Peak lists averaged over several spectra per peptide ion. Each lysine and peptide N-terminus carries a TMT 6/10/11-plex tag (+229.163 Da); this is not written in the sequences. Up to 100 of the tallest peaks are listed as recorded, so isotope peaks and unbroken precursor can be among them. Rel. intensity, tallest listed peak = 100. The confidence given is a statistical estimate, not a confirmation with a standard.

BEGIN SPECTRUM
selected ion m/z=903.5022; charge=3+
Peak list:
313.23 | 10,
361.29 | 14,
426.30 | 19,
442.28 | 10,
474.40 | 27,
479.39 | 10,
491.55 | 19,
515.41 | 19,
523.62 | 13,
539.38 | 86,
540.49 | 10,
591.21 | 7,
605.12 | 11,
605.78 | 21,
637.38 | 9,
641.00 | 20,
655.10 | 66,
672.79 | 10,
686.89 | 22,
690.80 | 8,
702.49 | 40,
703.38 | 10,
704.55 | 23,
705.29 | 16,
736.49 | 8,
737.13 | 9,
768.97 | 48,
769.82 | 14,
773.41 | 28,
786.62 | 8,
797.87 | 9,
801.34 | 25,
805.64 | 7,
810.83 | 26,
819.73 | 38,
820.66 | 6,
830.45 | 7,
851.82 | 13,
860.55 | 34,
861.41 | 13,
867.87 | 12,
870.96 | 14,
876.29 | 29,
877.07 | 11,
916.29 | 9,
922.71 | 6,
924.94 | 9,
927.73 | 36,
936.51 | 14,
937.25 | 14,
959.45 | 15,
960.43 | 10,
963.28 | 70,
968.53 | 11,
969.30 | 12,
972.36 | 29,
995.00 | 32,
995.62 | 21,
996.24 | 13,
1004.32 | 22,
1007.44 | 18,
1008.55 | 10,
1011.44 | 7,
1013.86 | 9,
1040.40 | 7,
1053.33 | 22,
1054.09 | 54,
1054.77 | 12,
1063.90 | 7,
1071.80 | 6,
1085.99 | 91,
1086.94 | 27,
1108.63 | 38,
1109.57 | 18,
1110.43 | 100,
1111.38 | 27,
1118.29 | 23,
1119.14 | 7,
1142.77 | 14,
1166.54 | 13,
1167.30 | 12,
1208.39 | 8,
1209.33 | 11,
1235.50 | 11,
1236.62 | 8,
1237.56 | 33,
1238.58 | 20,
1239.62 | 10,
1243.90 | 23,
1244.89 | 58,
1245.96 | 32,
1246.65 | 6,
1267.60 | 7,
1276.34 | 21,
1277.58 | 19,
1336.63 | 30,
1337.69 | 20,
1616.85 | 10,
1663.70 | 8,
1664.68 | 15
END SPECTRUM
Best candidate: MIPTKPM[Oxidation]VVETFSAYPPLGR (prob. 95%)
Modifications: oxidation on M7 | Chemical formula: C119[13C]8H204N26[15N]2O32S2 | Calculated mass: 2707.4847 Da | Share of listed intensity explained: 35% | Bond coverage: 14 of 19 | Residues whose order the peaks leave open: P3-K5, P6-M7, P17-G19
Ions assigned:
m/z 1085.99: b15++
m/z 539.38: y5+
m/z 702.49: y6+
m/z 1108.63: y10+
m/z 860.55: y8+
m/z 1237.56: y11+
m/z 1336.63: y12+
m/z 773.41: y7+
m/z 474.40: b2+
m/z 801.34: b10++
m/z 1118.29: y18++
m/z 686.89: b8++
m/z 1004.32: b14++
m/z 1238.58: y11+ 13C
m/z 1337.69: y12+ 13C
m/z 515.41: b5++
m/z 1109.57: y10+ 13C
m/z 1007.44: y9+
m/z 361.29: b1+
m/z 851.82: b11++
m/z 861.41: y8+ 13C
m/z 968.53: b13++
m/z 540.49: y5+ 13C
m/z 1008.55: y9+ 13C
m/z 703.38: y6+ 13C
m/z 442.28: y4+
m/z 916.29: b12-H2O++
m/z 637.38: b7++
m/z 924.94: b12++
m/z 736.49: b9++
m/z 1267.60: b19++

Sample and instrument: The sample was obtained from Zea mays. Acquired with CID fragmentation. MS2 resolution: low (0.5 m/z tolerance).